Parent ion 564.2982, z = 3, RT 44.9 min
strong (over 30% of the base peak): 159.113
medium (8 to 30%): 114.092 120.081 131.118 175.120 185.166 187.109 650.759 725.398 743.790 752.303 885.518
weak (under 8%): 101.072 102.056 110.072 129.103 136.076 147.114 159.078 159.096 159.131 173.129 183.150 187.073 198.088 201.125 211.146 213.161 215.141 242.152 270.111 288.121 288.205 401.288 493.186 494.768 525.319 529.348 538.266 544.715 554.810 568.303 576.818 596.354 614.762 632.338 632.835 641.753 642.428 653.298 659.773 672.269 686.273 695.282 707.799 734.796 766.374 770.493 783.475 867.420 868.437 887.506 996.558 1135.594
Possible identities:
* RSPALAEVTLDAYER: probable
PTMs: none
Chemical formula: C73H119N21O25
Calculated mass: 1689.8686 Da
Error: +2.5 ppm
Explained intensity: 13%
Backbone bonds with an ion: 8 of 14
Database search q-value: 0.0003
From protein: Outer mitochondrial transmembrane helix translocase (MSP1, P28737)
Residues: 60-74
Taxon: Saccharomyces cerevisiae
Neutral mass: 1689.873 Da
Order not shown by the fragments: R1-L5, A12-E14
Assigned peaks: 175.12 y1 +R; 538.27 y4 +AYE; 653.30 y5 +D; 766.37 y6 +L; 867.42 y7 +T; 525.32 b5; 596.35 b6 +A; 725.40 b7 +E; 568.30 b11-H2O++; 102.06 immonium E; 136.08 immonium Y
Further peaks fit a co-eluting peptide: LQDQLQLIR, charge 2, m/z 563.84; its peaks: 242.15 b2; 288.21 y2; 401.29 y3; 529.35 y4; 642.43 y5; 770.49 y6; 885.52 y7

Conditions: The sample under study is from Saccharomyces cerevisiae. Conditions of this sample: material: mitochondria; genotype: fmp40 deletion; method: Orbitrap Exploris 480, DDA positive mode. Digestion enzyme: trypsin. Fragmentation by HCD.